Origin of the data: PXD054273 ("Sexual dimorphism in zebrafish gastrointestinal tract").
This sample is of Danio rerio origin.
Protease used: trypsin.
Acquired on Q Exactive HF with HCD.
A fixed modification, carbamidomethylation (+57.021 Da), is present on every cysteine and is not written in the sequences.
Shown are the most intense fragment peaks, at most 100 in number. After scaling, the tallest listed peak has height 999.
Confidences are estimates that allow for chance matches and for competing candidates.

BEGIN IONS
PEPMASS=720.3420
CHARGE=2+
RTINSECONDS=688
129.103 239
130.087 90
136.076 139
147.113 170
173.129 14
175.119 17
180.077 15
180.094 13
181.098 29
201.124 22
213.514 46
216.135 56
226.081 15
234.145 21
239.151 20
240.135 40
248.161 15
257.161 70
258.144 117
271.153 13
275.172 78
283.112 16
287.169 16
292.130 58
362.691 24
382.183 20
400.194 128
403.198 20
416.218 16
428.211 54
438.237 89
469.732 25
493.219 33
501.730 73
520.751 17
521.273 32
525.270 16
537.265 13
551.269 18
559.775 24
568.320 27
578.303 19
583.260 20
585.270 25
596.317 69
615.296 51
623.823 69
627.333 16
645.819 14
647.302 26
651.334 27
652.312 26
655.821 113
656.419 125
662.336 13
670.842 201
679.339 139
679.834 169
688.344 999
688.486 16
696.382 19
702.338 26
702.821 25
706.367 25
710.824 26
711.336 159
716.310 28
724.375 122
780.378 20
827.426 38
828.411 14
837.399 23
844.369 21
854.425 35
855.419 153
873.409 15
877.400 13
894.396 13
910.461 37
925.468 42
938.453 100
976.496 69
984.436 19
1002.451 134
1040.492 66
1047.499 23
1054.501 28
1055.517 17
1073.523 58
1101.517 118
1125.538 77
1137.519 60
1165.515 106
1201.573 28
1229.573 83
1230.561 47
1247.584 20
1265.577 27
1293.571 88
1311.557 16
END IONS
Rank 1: ENRPVQMM[+15.9949]YQK [secure, 99%]
Elemental formula: C60H98N18O19S2 | Theoretical neutral mass: 1438.6697 Da | Matched intensity: 69% | Order taken from the database: N2-R3, P4-V5
Fragment assignments:
- p-CH4SO^2+, 688.344
- y1-H2O, 129.103
- y1, 147.113
- p-H2O^2+, 711.336
- b7, 855.419
- immonium Y, 136.076
- b8, 1002.451
- b3, 400.194
- b6, 724.375
- b9-CH4SO, 1101.517
- y2-NH3, 258.144
- y10^2+, 655.821
- b9, 1165.515
- b8-CH4SO, 938.453
- y1-NH3, 130.087
- y3, 438.237
- b10, 1293.571
- b10-CH4SO, 1229.573
- y2, 275.172
- b8^2+, 501.730
- y2-H2O, 257.161
- y10-CH4SO^2+, 623.823
- y8-CH4SO, 976.496
- b5, 596.317
- y8, 1040.492
- a9, 1137.519
- b7^2+, 428.211
- a7, 827.426
- b8-NH3^2+, 493.219
- y4-CH4SO, 521.273
- y5, 716.310
- a10, 1265.577
- a5, 568.320
- y5-CH4SO, 652.312
- y4, 585.270
- b6-H2O, 706.367
- b6^2+, 362.691
- b7-H2O, 837.399
- y6, 844.369
- b3-H2O, 382.183
- b9^2+, 583.260
- b5-H2O, 578.303
- a6, 696.382
- b8-H2O, 984.436
- y8^2+, 520.751
- b2-H2O, 226.081